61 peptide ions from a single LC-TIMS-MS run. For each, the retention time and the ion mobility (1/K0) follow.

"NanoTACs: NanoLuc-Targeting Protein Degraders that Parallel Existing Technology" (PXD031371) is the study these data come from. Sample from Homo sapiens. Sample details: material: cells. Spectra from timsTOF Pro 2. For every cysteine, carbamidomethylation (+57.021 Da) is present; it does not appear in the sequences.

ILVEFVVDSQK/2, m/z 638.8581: 84.8 min, 1/K0 0.957
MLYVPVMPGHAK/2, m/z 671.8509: 68.2 min, 1/K0 0.961
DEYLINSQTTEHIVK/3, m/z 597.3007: 67.8 min, 1/K0 0.868
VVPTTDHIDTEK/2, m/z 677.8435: 38.8 min, 1/K0 0.933
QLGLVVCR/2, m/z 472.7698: 56.0 min, 1/K0 0.799
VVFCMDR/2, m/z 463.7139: 53.8 min, 1/K0 0.779
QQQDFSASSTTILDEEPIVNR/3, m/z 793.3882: 88.6 min, 1/K0 1.035
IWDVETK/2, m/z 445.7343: 51.1 min, 1/K0 0.785
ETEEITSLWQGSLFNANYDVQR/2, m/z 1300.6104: 105.9 min, 1/K0 1.283
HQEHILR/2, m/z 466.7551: 11.1 min, 1/K0 0.817
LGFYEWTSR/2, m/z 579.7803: 81.3 min, 1/K0 0.879
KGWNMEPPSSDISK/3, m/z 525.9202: 51.6 min, 1/K0 0.751
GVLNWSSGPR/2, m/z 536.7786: 62.1 min, 1/K0 0.833
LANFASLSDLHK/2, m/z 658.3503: 68.4 min, 1/K0 0.962
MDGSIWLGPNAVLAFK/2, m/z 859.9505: 106.6 min, 1/K0 1.073
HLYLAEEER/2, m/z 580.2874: 41.7 min, 1/K0 0.909
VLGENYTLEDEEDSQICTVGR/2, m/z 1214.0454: 83.1 min, 1/K0 1.242
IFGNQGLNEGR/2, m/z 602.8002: 50.4 min, 1/K0 0.874
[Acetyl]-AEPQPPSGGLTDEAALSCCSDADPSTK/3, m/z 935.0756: 83.8 min, 1/K0 0.992
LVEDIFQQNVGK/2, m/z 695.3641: 76.5 min, 1/K0 0.950
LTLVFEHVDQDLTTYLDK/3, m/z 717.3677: 103.0 min, 1/K0 0.863
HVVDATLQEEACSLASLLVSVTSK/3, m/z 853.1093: 115.3 min, 1/K0 1.058
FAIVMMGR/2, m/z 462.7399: 75.9 min, 1/K0 0.792
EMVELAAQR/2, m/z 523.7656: 49.3 min, 1/K0 0.838
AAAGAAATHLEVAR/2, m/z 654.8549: 40.5 min, 1/K0 0.993
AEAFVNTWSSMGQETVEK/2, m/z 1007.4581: 85.8 min, 1/K0 1.143
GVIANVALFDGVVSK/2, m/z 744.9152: 96.1 min, 1/K0 0.992
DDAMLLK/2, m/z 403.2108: 52.0 min, 1/K0 0.745
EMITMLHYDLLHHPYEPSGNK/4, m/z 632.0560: 84.7 min, 1/K0 0.860
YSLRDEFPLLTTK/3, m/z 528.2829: 90.5 min, 1/K0 0.775
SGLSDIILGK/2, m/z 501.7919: 84.2 min, 1/K0 0.822
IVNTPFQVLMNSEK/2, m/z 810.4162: 94.9 min, 1/K0 1.028
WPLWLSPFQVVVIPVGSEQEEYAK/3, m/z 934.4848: 117.6 min, 1/K0 1.140
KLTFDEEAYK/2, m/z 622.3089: 51.1 min, 1/K0 0.928
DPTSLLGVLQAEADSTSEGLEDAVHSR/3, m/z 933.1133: 112.4 min, 1/K0 1.118
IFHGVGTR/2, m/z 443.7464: 34.3 min, 1/K0 0.802
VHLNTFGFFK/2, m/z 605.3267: 82.5 min, 1/K0 0.908
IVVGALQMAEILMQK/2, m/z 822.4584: 109.4 min, 1/K0 1.084
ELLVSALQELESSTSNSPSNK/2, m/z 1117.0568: 103.0 min, 1/K0 1.225
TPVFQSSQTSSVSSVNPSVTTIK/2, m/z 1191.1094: 75.8 min, 1/K0 1.238
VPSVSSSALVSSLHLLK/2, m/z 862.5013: 92.9 min, 1/K0 1.192
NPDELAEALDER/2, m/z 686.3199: 71.6 min, 1/K0 0.941
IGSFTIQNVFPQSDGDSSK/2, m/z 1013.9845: 92.7 min, 1/K0 1.136
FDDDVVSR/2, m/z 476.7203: 45.9 min, 1/K0 0.804
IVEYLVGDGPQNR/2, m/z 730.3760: 65.3 min, 1/K0 0.979
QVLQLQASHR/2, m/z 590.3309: 39.0 min, 1/K0 0.907
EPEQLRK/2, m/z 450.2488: 11.2 min, 1/K0 0.776
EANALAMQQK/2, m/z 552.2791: 39.3 min, 1/K0 0.860
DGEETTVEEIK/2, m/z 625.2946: 49.6 min, 1/K0 0.905
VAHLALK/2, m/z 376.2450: 33.8 min, 1/K0 0.733
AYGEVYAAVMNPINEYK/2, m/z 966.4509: 94.0 min, 1/K0 1.121
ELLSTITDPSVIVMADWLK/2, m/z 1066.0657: 115.1 min, 1/K0 1.215
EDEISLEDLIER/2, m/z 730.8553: 97.6 min, 1/K0 0.974
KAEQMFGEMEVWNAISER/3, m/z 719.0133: 97.0 min, 1/K0 0.866
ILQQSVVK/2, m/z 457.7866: 41.3 min, 1/K0 0.811
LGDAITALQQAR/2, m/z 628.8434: 67.2 min, 1/K0 0.914
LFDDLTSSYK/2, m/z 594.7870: 75.3 min, 1/K0 0.880
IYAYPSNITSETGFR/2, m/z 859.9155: 80.3 min, 1/K0 1.050
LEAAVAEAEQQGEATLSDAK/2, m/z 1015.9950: 82.2 min, 1/K0 1.161
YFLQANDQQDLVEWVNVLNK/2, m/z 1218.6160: 109.9 min, 1/K0 1.279
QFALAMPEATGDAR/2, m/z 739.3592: 77.4 min, 1/K0 0.987